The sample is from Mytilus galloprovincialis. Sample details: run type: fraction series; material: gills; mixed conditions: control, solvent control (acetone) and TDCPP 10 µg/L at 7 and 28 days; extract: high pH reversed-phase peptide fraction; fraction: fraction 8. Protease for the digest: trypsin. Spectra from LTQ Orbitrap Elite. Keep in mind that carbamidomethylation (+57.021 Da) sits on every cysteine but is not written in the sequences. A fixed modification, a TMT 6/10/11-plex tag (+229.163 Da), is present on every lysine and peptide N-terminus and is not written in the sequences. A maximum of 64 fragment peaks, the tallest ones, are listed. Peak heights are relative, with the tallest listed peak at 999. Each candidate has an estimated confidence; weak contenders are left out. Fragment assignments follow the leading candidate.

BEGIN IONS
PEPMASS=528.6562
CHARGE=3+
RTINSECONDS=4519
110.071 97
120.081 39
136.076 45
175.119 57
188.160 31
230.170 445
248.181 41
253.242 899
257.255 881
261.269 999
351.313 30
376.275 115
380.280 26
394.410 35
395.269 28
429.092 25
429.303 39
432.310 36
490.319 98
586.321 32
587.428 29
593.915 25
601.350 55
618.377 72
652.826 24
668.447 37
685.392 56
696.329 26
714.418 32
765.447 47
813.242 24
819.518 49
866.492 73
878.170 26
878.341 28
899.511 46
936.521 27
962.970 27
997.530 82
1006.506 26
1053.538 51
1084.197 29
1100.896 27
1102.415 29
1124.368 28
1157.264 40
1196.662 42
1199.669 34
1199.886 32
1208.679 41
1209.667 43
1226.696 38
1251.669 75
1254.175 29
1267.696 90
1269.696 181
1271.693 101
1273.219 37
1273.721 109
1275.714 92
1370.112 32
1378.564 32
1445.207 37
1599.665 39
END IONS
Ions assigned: {"376.275": "y1", "490.319": "y2", "618.377": "y3", "765.447": "y4", "866.492": "y5", "997.530": "y6", "587.428": "b1", "819.518": "b3", "1208.679": "b6", "601.350": "y3-NH3", "120.081": "F immonium", "230.170": "whole tag"}
Possible identities:
1. KMTFQNK 90%
Modifications: only the fixed ones
Elemental formula: C63[13C]12H125N14[15N]3O17S
Monoisotopic mass: 1582.9474 Da
Error: -0.4 ppm
Explained intensity: 19%
Bond coverage: 6 of 6
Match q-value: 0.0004
Source protein: Shootin-1 (MGAL_10B072167, A0A8B6HQX5)
Position in protein: 91-97
Taxon: Mytilus galloprovincialis
Observed mass: 1582.947 Da
Order not shown by the fragments: none